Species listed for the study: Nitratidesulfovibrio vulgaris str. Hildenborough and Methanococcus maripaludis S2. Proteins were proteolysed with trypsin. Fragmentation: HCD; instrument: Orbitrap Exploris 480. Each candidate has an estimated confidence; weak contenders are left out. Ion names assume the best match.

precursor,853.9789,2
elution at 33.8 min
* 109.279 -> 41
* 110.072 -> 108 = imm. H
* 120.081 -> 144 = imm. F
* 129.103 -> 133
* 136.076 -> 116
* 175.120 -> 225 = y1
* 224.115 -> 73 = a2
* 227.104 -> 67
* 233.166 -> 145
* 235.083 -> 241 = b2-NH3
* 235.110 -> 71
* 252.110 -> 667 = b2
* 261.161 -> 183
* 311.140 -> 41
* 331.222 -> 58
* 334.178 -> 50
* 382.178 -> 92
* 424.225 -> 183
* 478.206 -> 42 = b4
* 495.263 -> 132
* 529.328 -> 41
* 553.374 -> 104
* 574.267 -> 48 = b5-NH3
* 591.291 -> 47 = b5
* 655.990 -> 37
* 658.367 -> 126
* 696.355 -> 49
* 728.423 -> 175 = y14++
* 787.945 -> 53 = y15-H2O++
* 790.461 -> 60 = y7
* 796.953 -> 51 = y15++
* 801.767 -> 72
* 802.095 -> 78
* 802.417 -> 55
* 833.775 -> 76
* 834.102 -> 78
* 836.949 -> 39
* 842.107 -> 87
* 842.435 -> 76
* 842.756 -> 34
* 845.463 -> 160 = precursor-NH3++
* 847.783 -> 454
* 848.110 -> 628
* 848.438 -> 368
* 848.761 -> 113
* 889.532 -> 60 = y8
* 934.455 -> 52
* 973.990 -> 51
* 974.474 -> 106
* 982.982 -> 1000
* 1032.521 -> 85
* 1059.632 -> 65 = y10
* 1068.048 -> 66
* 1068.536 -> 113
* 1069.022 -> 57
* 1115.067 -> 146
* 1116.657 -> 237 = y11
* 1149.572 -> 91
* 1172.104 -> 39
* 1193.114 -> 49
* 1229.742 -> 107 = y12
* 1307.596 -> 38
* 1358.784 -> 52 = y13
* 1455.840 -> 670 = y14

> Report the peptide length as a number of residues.
16 residues in total.

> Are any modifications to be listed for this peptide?
No, there is none to report.

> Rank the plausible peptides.
NHPEIGGLVNFVGVVR
Reliability: confident
Lower-ranked matches: -

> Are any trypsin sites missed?
No site was missed.

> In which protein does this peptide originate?
Molybdopterin biosynthesis MoaE (moaE, Q6LXW1, Methanococcus maripaludis), residues 21 to 36.

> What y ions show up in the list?
y1, y7, y8, y10, y11, y12, y13, y14 and y15.

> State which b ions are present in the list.
b2, b4 and b5.